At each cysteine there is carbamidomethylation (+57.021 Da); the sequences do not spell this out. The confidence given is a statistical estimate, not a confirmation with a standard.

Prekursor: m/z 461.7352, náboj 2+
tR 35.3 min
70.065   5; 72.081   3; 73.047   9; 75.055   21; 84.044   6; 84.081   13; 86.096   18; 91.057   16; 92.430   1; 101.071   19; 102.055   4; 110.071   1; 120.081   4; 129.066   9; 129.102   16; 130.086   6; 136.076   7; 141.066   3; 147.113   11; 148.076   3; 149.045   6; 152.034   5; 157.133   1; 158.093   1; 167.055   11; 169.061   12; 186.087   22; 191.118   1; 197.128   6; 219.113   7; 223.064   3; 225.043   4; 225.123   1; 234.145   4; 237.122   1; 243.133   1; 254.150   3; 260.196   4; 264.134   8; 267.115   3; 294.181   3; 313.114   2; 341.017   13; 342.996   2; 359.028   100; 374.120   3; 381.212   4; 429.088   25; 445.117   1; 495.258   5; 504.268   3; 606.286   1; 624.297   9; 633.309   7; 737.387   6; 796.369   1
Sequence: GQIENSFK
Certainty: 0.99
PTMs: none; Formula: C40H63N11O14; Theoretical neutral mass: 921.4556 Da; Backbone bonds with an ion: 6 of 7; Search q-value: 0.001; Precursor neutral mass: 921.456 Da; Order not shown by the fragments: G1-Q2
Peak identities:
| m/z | ion |
|---|---|
| 84.044 | Imm-E-H2O |
| 84.081 | Imm-K-NH3 |
| 86.096 | Imm-L/I |
| 101.071 | Imm-Q |
| 102.055 | Imm-E |
| 120.081 | Imm-F |
| 129.102 | y1-H2O |
| 130.086 | y1-NH3 |
| 147.113 | y1 |
| 158.093 | a2 |
| 169.061 | b2-NH3 |
| 186.087 | b2 |
| 294.181 | y2 |
| 381.212 | y3 |
| 495.258 | y4 |
| 606.286 | y5-H2O |
| 624.297 | y5 |
| 737.387 | y6 |

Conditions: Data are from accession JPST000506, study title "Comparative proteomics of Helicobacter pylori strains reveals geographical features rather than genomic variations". Experimental condition: organism: Helicobacter pylori. Proteins were proteolysed with trypsin.